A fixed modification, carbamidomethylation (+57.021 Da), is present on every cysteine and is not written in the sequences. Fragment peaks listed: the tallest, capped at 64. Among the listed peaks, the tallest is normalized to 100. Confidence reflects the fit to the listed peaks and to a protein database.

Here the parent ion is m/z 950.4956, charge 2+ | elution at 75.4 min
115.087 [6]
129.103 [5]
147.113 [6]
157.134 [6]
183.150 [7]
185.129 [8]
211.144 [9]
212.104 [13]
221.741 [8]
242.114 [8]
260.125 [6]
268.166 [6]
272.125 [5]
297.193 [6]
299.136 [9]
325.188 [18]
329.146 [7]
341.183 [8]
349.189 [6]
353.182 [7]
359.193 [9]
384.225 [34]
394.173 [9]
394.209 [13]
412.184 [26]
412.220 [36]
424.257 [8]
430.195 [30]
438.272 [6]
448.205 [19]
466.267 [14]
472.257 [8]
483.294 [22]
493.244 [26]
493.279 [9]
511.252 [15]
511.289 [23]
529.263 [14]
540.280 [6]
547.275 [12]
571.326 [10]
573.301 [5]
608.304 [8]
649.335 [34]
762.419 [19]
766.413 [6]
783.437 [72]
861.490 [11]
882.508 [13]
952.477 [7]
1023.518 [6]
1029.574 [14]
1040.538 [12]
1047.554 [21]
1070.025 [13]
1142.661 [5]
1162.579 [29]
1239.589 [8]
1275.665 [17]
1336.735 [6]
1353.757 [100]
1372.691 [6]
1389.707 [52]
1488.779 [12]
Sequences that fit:
#1 SGGPLVNLDGEVIGVNTMK (confidence 99%)
Modifications: none
Share of listed intensity explained: 45%
Backbone bonds with an ion: 11 of 18
Taxon: Homo sapiens
Precursor neutral mass: 1898.977 Da
Order not shown by the fragments: S1-P4, G10-E11, G14-V15, N16-M18
Peak assignments: 129.103: y(1)-H2O; 147.113: y(1); 212.104: int GGP; 268.166: int GPL; 299.136: b(4); 325.188: int GGPL; 384.225: a(5); 394.209: b(5)-H2O; 412.220: b(5); 424.257: int PLVN; 483.294: a(6); 493.244: y(4); 493.279: b(6)-H2O; 511.289: b(6); 608.304: b(7)-NH3; 649.335: y(6); 762.419: y(7); 861.490: y(8); 1047.554: y(10); 1162.579: y(11); 1275.665: y(12); 1372.691: y(13)-NH3; 1389.707: y(13); 1488.779: y(14)

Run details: The sample is from Homo sapiens. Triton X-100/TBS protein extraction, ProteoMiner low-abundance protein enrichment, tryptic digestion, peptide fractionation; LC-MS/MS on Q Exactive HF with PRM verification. The sample: material: kidney tissue; method: LC-MS/MS, Q Exactive HF. How were the ions fragmented? By HCD.